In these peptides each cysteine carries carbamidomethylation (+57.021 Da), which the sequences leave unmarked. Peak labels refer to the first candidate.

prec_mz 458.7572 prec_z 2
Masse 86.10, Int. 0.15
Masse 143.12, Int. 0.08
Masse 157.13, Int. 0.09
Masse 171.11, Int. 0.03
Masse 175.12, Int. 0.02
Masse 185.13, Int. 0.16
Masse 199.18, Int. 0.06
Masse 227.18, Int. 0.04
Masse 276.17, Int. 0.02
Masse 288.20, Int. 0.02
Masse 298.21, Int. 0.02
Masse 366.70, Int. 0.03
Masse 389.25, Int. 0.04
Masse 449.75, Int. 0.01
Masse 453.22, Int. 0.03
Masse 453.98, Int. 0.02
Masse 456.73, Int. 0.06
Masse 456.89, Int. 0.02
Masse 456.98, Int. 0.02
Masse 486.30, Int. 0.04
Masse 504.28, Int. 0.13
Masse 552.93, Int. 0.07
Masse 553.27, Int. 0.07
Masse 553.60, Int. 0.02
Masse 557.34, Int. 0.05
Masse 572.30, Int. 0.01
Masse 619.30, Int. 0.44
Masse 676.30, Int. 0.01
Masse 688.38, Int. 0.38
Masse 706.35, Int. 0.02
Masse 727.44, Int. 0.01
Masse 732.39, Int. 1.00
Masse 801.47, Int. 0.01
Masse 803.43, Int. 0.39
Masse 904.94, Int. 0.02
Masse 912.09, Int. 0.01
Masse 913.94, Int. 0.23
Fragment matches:
y1 175.12
y2 276.17
y3 389.25
y4 504.28
y5 619.30
y6 732.39
y6++ 366.70
y7 803.43
b2 185.13
b3 298.21
a2 157.13
precursor-H2O++ 449.75
immonium L/I 86.10
Call: LALDDITR
Certainty: confident, 99%
Formula: C39H69N11O14; Monoisotopic mass: 915.5025 Da; Cleavages seen: 7 of 7; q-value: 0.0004

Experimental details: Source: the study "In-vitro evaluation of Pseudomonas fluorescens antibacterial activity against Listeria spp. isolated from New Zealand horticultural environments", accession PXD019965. The origin of the sample is Pseudomonas fluorescens. Recorded for this sample: material: cells; medium: BHI broth; time: 24 h growth; extract: whole-cell lysate, tryptic digest. Protease used: trypsin. Data acquired on TripleTOF 6600.